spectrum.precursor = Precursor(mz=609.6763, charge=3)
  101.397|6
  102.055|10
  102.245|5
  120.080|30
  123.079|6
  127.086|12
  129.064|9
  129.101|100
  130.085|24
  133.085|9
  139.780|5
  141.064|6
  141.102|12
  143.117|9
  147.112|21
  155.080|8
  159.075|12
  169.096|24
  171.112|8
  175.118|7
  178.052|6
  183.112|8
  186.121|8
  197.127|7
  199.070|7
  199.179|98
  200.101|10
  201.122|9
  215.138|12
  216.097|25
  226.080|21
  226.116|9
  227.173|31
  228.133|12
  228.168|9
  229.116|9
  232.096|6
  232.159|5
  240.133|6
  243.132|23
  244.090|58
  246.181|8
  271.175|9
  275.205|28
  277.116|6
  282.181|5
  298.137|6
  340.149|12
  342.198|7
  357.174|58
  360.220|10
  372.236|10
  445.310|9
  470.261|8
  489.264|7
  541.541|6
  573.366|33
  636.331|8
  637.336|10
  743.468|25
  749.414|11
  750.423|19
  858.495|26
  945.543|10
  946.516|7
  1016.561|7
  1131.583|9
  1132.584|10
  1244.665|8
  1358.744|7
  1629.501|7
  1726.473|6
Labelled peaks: [(147.112, "y1"), (275.205, "y2"), (445.310, "y4"), (573.366, "y6"), (743.468, "y8"), (372.236, "y8++"), (858.495, "y9"), (945.543, "y10"), (1016.561, "y11"), (1131.583, "y12"), (1244.665, "y13"), (227.173, "b2"), (470.261, "b4"), (129.101, "y1-H2O"), (130.085, "y1-NH3"), (199.179, "a2"), (200.101, "GAA internal"), (228.133, "GLG internal"), (342.198, "LLD internal"), (357.174, "LNE internal"), (102.055, "immonium E"), (1132.584, "y12 M+1")]
Plausible peptides:
1. LLNELLDASN[+0.9840]GLGAAVKK (very high)
Modifications: deamidation on N10 | Elemental formula: C80H139N21O27 | Bond coverage: 12 of 17 | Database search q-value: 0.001 | Species: Streptomyces coelicolor | Observed mass: 1826.007 Da | Order not shown by the fragments: N3-E4, G11-L12, G13-A14, A15-V16

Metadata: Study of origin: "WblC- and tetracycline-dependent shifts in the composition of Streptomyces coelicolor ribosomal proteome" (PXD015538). Species of origin: Streptomyces coelicolor A3(2). YEME cultures treated with 0.25 µg/ml tetracycline for 2 h; 70S ribosomes purified by sucrose gradient, urea denatured, reduced, alkylated, trypsin digested, C18 cleaned; nanoLC C18 100 min gradient, Q Exactive HCD, label-free quantification in MaxQuant. Experimental condition: strain: A3(2); material: 70S ribosome fraction; genotype: wblC deletion mutant; treatment: tetracycline; dose: 0.25 µg/ml; time: 2 h. Proteins were digested with trypsin. The spectra come from Q Exactive, and fragmentation was by HCD.